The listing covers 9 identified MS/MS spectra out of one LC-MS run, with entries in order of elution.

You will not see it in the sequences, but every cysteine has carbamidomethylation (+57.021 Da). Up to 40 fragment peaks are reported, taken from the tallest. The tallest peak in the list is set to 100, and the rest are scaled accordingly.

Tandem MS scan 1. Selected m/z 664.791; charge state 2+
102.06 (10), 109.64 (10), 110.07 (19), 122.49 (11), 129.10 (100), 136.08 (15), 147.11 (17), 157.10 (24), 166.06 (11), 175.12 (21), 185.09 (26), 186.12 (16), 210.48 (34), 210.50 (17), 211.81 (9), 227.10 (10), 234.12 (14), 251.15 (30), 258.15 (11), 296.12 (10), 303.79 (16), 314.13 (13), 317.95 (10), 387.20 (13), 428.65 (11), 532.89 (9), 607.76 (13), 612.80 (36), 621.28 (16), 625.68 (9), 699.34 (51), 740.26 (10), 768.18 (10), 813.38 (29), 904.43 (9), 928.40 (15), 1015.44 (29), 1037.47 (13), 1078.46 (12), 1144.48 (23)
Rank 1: SPESDNPQSPDR
Confidence: 0.99
Measured neutral mass: 1327.567 Da
Interpreted peaks: E immonium (102.06); a2 (157.10); y1 (175.12); b2 (185.09); b3-18 (296.12); b3 (314.13); y3 (387.20); y11^2 (621.28); y6 (699.34); y7 (813.38); y8 (928.40); y9 (1015.44); y10 (1144.48)

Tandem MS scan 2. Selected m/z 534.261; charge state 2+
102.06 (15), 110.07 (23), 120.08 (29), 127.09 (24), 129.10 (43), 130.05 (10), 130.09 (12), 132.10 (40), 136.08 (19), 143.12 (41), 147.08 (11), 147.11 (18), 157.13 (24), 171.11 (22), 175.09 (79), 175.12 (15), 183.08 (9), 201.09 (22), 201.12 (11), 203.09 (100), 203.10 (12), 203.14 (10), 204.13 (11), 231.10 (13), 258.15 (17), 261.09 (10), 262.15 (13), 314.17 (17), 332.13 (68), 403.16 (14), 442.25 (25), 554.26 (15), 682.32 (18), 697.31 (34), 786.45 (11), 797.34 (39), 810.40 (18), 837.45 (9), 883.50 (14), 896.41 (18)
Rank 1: GLVDQYESR picked at isotope +1
Confidence: 0.99
Measured neutral mass: 1066.507 Da (M+1 peak)
Interpreted peaks: E immonium (102.06); Y immonium (136.08); a2 (143.12); b2 (171.11); y1 (175.12); y2 (262.15); y4 (554.26); y5 (682.32); y6 (797.34); y7 (896.41)

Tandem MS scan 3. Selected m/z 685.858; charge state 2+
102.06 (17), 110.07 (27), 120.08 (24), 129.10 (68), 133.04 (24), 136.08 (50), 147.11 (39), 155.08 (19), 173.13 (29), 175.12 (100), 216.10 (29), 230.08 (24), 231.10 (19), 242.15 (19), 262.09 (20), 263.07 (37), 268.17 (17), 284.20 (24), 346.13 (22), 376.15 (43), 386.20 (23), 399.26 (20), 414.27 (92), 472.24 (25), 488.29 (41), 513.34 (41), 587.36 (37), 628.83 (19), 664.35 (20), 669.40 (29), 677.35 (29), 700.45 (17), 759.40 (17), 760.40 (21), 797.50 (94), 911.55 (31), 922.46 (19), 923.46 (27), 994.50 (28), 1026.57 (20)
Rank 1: (+43.01)-ATEDNPLVANRK
Confidence: 0.90
Measured neutral mass: 1369.701 Da
Interpreted peaks: E immonium (102.06); y1-18 (129.10); y1 (147.11); b2 (216.10); internal LVA (284.20); internal TED (346.13); y7^2 (399.26); y4 (488.29); y5 (587.36); y11^2 (628.83); p-17^2 (677.35); y6 (700.45); y7 (797.50); y8 (911.55); y9 (1026.57)

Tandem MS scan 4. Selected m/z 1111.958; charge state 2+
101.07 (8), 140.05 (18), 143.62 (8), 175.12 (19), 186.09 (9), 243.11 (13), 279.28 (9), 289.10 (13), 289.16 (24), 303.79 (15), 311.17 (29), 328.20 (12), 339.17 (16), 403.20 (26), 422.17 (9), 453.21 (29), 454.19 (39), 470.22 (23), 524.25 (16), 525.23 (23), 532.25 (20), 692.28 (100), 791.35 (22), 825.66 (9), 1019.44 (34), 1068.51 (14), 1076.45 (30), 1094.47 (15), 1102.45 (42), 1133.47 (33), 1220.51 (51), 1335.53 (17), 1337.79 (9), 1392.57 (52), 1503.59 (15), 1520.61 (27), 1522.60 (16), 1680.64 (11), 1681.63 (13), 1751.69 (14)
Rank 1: QGGIDACQGDSGGPMVCENGGR picked at isotope +1
Confidence: 0.99
Measured neutral mass: 2221.901 Da (M+1 peak)
Interpreted peaks: a1 (101.07); y1 (175.12); b2 (186.09); b3 (243.11); internal CQ (289.10); y3 (289.16); b4-17 (339.17); y4 (403.20); b5-18 (453.21); b5-17 (454.19); b6-18 (524.25); b6-17 (525.23); y5 (532.25); y6 (692.28); y7 (791.35); y9 (1019.44); y10 (1076.45); p-18^2 (1102.45); y11 (1133.47); y12 (1220.51); y13 (1335.53); y14 (1392.57); y15-17 (1503.59); y15 (1520.61); y16 (1680.64); y16 iso1 (1681.63); y17 (1751.69)

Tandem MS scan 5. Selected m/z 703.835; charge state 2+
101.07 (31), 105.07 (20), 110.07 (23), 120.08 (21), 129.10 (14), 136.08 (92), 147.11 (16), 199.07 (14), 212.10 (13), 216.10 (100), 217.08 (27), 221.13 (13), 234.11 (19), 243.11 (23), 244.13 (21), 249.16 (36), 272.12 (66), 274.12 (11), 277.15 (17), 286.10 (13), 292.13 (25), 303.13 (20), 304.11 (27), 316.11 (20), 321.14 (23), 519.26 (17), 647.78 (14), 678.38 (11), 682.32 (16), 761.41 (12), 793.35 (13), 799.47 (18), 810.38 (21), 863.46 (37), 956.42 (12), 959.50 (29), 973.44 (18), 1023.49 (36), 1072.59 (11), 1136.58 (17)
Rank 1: YLNQYQYISQS
Confidence: 0.99
Measured neutral mass: 1405.655 Da
Interpreted peaks: Q immonium (101.07); Y immonium (136.08); y2-18 (216.10); y2-17 (217.08); y2 (234.11); internal NQ (243.11); a2 (249.16); b2 (277.15); internal QY (292.13); y3-18 (303.13); y3-17 (304.11); y3 (321.14); b4 (519.26); b5 (682.32); b6-17 (793.35); b6 (810.38); b7-17 (956.42); b7 (973.44)

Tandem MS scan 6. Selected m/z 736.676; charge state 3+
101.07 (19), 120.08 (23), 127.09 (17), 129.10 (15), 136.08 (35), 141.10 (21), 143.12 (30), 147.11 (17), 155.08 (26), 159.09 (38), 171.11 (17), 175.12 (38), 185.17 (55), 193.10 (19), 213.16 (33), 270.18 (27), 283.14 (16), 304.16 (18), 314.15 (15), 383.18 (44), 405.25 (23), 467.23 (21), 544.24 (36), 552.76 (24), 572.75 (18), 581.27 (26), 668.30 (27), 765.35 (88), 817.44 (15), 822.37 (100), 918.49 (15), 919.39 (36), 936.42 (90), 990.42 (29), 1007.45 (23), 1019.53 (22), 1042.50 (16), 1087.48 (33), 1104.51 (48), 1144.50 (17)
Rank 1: LVGYWGQN(+0.98)GAGPANGPSNYER
Confidence: 0.85
Lower-ranked matches: LVGYWGQ(+0.98)NGAGPANGPSNYER - 0.05
Positional isomers that this scan does not fully resolve.
Measured neutral mass: 2207.006 Da
Interpreted peaks (first sequence): Q immonium (101.07); internal GP-28 (127.09); Y immonium (136.08); internal GP (155.08); W immonium (159.09); y1 (175.12); a2 (185.17); b2 (213.16); b3 (270.18); internal PAN (283.14); y2 (304.16); y6^2 (383.18); y3 (467.23); y10-17^2 (544.24); y10^2 (552.76); y11-17^2 (572.75); y4 (581.27); y5 (668.30); y6 (765.35); y7 (822.37); y8-17 (919.39); y8 (936.42); y9-17 (990.42); y9 (1007.45); b11-17 (1087.48); b11 (1104.51); y11-17 (1144.50)

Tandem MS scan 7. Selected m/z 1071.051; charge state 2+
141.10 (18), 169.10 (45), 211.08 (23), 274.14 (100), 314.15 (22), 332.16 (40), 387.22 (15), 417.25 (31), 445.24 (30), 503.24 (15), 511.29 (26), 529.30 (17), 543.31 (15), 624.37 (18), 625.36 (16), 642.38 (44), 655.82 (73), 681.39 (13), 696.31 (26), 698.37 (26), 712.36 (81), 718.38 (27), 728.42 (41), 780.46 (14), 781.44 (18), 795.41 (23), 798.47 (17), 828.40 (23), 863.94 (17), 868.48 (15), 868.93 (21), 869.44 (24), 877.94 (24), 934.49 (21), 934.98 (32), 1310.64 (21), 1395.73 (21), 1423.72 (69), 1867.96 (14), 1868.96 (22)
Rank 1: VILHQHPPCNNIPSFLPAS
Confidence: 0.90
Measured neutral mass: 2140.087 Da
Interpreted peaks: internal PA-28 (141.10); internal PA (169.10); y3 (274.14); internal PSF-18 (314.15); internal PSF (332.16); y4 (387.22); internal IPSF (445.24); b11^2 (655.82); internal PPCNNI (696.31); b12^2 (712.36); y7 (718.38); b6 (728.42); b14-18^2 (795.41); b15-18^2 (868.93); b15-17^2 (869.44); b15^2 (877.94); b16^2 (934.49); b11 (1310.64); a12 (1395.73); b12 (1423.72); b16 (1867.96); b16 iso1 (1868.96)

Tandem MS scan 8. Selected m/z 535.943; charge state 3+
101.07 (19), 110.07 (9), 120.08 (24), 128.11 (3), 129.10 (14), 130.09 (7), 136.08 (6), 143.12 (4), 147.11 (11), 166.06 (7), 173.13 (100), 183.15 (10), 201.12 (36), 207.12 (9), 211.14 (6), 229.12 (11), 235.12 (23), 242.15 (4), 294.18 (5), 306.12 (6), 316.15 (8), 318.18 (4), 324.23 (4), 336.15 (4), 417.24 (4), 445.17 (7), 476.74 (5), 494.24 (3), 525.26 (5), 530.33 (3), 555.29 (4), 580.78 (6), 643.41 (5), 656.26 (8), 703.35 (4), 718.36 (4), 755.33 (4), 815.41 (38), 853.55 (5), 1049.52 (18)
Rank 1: SLN(+0.98)LQPHPYGGFFK
Confidence: 0.90
Measured neutral mass: 1604.807 Da
Interpreted peaks: Q immonium (101.07); H immonium (110.07); F immonium (120.08); y1-18 (129.10); y1-17 (130.09); Y immonium (136.08); y1 (147.11); a2 (173.13); b2 (201.12); internal PH-28 (207.12); internal LN(+0.98) (229.12); internal PH (235.12); internal LQ (242.15); y2 (294.18); b3 (316.15); y8^2 (476.74); y9^2 (525.26); y5 (555.29); y10-17^2 (580.78); y12^2 (703.35); y6 (718.36); y7 (815.41); y9 (1049.52)

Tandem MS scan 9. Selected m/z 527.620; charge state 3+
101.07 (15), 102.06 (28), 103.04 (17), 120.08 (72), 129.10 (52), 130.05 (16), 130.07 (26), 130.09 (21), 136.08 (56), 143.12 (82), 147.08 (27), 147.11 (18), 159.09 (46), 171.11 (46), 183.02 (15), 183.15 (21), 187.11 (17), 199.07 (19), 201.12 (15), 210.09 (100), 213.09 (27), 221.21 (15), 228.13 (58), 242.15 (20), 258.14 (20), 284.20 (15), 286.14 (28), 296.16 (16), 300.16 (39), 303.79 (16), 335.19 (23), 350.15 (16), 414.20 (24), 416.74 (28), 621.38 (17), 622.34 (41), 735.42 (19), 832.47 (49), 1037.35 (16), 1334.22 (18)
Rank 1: GLEWYVPLTSVTSK picked at isotope +1
Confidence: 0.99
Measured neutral mass: 1579.838 Da (M+1 peak)
Interpreted peaks: E immonium (102.06); y1-18 (129.10); y1-17 (130.09); Y immonium (136.08); a2 (143.12); y1 (147.11); y3-18^2 (159.09); b2 (171.11); b3 (300.16); y3 (335.19); y8^2 (416.74); y6 (622.34); y7 (735.42); y8 (832.47)

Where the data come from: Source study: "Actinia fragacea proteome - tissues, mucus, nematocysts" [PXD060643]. Sample species: Actinia fragacea. The sample: extract: SDT buffer protein extract, trypsin digest. The protease used was trypsin. Acquisition details: instrument Q Exactive HF, fragmentation HCD.